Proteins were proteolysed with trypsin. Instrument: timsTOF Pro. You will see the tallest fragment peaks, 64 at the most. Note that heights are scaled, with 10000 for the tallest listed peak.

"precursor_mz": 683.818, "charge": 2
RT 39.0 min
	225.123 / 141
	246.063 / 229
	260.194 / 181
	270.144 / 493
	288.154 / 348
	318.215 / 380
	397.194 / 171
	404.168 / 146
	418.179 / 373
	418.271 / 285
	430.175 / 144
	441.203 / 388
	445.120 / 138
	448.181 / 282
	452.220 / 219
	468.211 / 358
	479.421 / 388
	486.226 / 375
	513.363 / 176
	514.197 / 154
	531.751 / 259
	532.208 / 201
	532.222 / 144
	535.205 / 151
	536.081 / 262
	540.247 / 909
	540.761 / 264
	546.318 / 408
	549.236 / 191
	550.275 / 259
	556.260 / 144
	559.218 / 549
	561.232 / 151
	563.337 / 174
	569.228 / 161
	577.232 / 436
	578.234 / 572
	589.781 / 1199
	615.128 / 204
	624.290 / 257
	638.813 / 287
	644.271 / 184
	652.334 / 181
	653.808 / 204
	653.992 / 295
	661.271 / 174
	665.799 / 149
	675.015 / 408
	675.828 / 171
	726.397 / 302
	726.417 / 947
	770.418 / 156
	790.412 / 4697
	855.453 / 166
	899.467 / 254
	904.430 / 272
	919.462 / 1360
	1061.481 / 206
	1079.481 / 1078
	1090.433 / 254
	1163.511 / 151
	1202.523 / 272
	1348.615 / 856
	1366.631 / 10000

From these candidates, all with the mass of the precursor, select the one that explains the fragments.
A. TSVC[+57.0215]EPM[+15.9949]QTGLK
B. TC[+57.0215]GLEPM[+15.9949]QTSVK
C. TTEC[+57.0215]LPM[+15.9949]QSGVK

TSVC[+57.0215]EPM[+15.9949]QTGLK, option A. Count of matched b and y ions: 11 for A, 1 for B and 0 for C.

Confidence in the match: firm
Fragment assignments: [(260.194, "y(2) +LK"), (418.271, "y(4) +TG"), (546.318, "y(5) +Q"), (790.412, "y(7) +PM[+15.9949]"), (919.462, "y(8) +E"), (1079.481, "y(9) +C[+57.0215]"), (540.247, "y(9)^2+"), (589.781, "y(10)^2+ +V"), (288.154, "b(3) +TSV"), (448.181, "b(4) +C[+57.0215]"), (577.232, "b(5) +E"), (726.417, "y(7)-64"), (855.453, "y(8)-64"), (1061.481, "y(9)-18"), (624.290, "y(11)-18^2+"), (270.144, "b(3)-18"), (430.175, "b(4)-18"), (559.218, "b(5)-18"), (1090.433, "b(10)-17"), (1202.523, "b(11)-18"), (549.236, "a(5)"), (1366.631, "parent")]